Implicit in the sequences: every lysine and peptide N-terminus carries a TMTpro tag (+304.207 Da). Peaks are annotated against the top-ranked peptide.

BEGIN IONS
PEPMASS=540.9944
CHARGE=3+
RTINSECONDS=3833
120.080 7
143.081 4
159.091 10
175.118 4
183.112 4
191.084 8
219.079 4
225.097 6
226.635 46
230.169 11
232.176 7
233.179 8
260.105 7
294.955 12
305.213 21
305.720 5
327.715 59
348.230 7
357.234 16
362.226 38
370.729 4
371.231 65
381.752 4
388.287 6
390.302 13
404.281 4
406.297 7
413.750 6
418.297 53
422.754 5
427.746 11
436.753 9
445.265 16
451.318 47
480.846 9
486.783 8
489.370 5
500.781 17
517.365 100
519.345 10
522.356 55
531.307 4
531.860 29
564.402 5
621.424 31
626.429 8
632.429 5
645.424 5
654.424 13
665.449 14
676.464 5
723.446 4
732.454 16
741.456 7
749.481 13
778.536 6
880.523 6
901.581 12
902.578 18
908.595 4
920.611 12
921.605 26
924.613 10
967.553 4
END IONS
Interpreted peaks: 191.084 (SM-CO internal) | 219.079 (SM internal) | 225.097 (HS internal) | 260.105 (MQ internal) | 305.213 (tag ion) | 327.715 (b3++) | 362.226 (b4-H2O++) | 371.231 (b4++) | 390.302 (a1+) | 418.297 (b1+) | 427.746 (b5-H2O++) | 436.753 (b5++) | 451.318 (y1+) | 489.370 (a2+) | 500.781 (b6++) | 517.365 (b2+) | 522.356 (y2+) | 621.424 (y3+) | 626.429 (a3+) | 654.424 (b3+) | 723.446 (b4-H2O+) | 732.454 (y4-NH3+) | 741.456 (b4+) | 749.481 (y4+) | 880.523 (y5+) | 967.553 (y6+)
Sequences that fit: {"LVHSMQVAK": "very high, 99%"}
Modifications: only the fixed ones | Calculated mass: 1619.9678 Da | Share of listed intensity explained: 62% | Cleavages seen: 8 of 8 | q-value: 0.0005 | Source protein: Nebulin (Neb, A0A571BF58) | Organism: Mus musculus | Neutral mass: 1619.961 Da

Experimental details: The sample was obtained from Mus musculus. Experimental condition: run type: fraction series; material: soleus muscle; fraction: 30. Digest: trypsin. Tandem mass spectra were obtained on Orbitrap Exploris 480 by means of HCD fragmentation.